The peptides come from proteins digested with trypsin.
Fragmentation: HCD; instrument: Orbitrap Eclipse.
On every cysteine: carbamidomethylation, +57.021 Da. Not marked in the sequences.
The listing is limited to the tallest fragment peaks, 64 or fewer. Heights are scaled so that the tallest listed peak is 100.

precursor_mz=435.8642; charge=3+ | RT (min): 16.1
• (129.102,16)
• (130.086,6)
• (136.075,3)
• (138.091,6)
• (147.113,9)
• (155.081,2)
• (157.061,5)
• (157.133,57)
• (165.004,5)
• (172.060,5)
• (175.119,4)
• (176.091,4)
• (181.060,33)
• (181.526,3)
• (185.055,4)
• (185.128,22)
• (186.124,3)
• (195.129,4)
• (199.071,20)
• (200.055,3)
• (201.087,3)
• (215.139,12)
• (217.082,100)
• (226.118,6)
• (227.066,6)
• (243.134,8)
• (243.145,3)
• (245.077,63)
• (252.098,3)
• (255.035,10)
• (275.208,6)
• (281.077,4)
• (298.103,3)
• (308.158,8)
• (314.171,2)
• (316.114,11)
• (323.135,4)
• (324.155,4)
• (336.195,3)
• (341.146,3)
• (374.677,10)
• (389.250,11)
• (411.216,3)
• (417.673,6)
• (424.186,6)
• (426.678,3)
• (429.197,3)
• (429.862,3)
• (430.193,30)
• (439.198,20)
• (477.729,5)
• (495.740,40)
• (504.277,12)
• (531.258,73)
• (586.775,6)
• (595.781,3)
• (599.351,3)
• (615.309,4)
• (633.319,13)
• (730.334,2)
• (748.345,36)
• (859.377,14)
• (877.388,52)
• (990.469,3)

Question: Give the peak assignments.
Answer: 129.102 = y1-H2O+, 130.086 = y1-NH3+, 147.113 = y1+, 157.133 = internal AL-CO, 185.128 = internal AL, 195.129 = y3++, 201.087 = internal EA, 215.139 = internal LE-CO, 217.082 = a2+, 227.066 = b2-H2O+, 243.134 = internal LE, 243.145 = internal NK, 245.077 = b2+, 275.208 = y2+, 298.103 = b3-H2O+, 308.158 = y5-H2O++, 314.171 = internal EAL, 316.114 = b3+, 374.677 = y6++, 389.250 = y3+, 429.197 = b4+, 429.862 = p-H2O+++, 430.193 = p-NH3+++, 439.198 = y7++, 495.740 = y8++, 504.277 = y4+, 531.258 = y9++, 586.775 = y10-H2O++, 595.781 = y10++, 615.309 = y5-H2O+, 633.319 = y5+, 730.334 = y6-H2O+, 748.345 = y6+, 859.377 = y7-H2O+, 877.388 = y7+, 990.469 = y8+

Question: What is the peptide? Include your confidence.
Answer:
- DEALEDEDNKK	0.99